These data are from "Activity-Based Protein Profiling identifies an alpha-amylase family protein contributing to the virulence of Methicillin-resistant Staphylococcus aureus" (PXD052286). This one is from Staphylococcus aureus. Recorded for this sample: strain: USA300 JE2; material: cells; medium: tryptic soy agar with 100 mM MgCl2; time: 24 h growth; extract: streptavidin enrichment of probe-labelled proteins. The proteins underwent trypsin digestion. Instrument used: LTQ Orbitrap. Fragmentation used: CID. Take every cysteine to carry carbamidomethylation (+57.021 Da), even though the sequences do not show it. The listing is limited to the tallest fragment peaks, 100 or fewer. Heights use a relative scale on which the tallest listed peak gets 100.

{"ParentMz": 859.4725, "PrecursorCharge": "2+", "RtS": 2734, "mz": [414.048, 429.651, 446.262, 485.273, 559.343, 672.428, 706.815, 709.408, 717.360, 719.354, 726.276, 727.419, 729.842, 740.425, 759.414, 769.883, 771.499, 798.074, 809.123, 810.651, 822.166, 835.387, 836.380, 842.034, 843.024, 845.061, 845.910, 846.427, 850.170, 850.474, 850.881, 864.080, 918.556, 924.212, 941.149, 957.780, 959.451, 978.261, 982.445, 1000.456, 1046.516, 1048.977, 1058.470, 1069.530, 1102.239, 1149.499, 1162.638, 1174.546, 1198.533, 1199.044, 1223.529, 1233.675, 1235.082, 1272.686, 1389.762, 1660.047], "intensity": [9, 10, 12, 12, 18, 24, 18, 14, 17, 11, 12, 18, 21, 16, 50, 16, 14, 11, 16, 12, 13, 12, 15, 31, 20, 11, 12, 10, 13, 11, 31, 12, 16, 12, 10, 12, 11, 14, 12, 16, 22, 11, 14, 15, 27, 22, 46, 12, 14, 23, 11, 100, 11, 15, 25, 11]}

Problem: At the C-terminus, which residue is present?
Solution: K, lysine.

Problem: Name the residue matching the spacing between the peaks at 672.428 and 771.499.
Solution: It works out to 99.071, which fits valine (V) (residue mass 99.068).

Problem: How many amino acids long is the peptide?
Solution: The peptide is 16 residues long.

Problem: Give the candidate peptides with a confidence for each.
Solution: VTQGVADEFVIIDIAK
Probability: 99%
Next best: -

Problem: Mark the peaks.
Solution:
- y4, 446.262
- b5, 485.273
- y5, 559.343
- y6, 672.428
- y14^2, 759.414
- y7, 771.499
- parent-18^2, 850.474
- b10, 1046.516
- y10, 1162.638
- y11, 1233.675
- b12, 1272.686
- y13, 1389.762

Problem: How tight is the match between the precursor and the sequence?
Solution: The computed m/z is 859.4722; the error is therefore +0.4 ppm.

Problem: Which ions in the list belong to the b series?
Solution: b5, b10 and b12.

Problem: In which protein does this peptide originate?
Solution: L-lactate dehydrogenase 2 (ldh2, P65258), residues 25 to 40.

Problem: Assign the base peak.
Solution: m/z 1233.675 is assigned as y11, that is, the last 11 residues (ADEFVIIDIAK), charge 1+.